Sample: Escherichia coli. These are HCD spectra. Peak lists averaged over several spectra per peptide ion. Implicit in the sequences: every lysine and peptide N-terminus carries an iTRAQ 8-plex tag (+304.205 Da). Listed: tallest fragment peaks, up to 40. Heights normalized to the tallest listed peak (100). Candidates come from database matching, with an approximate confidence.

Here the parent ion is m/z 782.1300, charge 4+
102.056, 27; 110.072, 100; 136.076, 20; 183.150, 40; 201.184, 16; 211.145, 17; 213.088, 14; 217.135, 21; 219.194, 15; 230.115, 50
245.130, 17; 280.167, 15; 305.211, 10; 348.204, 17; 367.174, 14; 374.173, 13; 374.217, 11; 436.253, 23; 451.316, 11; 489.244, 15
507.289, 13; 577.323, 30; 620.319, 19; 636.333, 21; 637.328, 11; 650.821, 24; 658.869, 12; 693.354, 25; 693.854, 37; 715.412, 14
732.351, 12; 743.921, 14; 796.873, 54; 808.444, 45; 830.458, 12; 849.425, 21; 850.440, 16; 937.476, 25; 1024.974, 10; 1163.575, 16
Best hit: MAEGPFPEHYEPFETPLGTNPLHPN
Reliability: 99%
Monoisotopic mass: 3124.4907 Da | Bond coverage: 12 of 24 | Protein match: Formate dehydrogenase-O major subunit (fdoG, P32176) | Location: 842-866 | Order not shown by the fragments: P5-F6, P7-E8, P12-L17, G18-L22, P24-N25
Annotation: 230.115 (y_2 +PN); 367.174 (y_3 +H); 849.425 (y_8); 436.253 (b_1 +M); 507.289 (b_2 +A); 636.333 (b_3 +E); 693.354 (b_4 +G); 937.476 (b_6 +PF); 1163.575 (b_8 +PE); 650.821 (b_9(2+) +H); 732.351 (b_10(2+) +Y); 796.873 (b_11(2+) +E); 213.088 (y_2-17); 1024.974 (b_15-18(2+)); 183.150 (int PL-28); 211.145 (int PL); 217.135 (int PF-28); 245.130 (int PF); 348.204 (int PLH); 374.173 (int FPE); 102.056 (imm(E)); 110.072 (imm(H)); 136.076 (imm(Y)); 305.211 (cleaved tag); 637.328 (b_3+i); 850.440 (y_8+i)